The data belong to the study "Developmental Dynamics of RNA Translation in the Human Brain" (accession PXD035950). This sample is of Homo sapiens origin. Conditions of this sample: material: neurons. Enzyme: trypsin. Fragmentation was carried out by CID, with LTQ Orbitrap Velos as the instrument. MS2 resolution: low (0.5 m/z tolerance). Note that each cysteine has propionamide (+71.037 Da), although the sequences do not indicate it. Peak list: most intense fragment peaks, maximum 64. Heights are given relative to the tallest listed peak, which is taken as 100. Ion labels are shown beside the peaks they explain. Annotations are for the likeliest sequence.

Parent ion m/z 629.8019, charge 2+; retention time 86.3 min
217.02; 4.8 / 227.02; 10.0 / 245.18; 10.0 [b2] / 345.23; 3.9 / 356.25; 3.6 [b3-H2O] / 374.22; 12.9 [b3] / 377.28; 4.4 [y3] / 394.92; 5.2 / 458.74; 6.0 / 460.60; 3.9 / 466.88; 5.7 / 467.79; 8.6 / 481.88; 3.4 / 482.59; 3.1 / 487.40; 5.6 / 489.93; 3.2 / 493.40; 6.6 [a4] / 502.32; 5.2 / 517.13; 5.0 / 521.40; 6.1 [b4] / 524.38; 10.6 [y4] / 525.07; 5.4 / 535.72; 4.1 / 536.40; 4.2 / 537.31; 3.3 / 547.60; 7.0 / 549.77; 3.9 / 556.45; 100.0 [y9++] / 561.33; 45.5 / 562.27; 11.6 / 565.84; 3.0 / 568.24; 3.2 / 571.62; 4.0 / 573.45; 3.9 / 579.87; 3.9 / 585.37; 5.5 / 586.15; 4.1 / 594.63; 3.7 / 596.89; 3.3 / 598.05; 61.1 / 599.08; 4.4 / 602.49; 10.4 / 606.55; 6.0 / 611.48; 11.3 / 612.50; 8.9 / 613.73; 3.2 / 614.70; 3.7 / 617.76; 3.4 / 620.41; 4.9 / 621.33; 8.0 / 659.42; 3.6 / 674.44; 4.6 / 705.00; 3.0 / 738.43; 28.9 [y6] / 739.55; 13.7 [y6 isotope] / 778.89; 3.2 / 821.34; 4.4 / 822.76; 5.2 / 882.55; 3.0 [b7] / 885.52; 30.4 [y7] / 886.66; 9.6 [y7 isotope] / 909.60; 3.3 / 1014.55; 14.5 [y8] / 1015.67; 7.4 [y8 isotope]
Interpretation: FPEFLTM[Oxidation]MAR (confidence 95%)
Calculated mass: 1257.5886 Da
Cleavages seen: 6 of 9
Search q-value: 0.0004
Protein: Calmodulin-1 (CALM1, P0DP23)
Protein positions: 66-75
Observed mass: 1257.589 Da
Residues the ladder does not order: L5-T6, M8-R10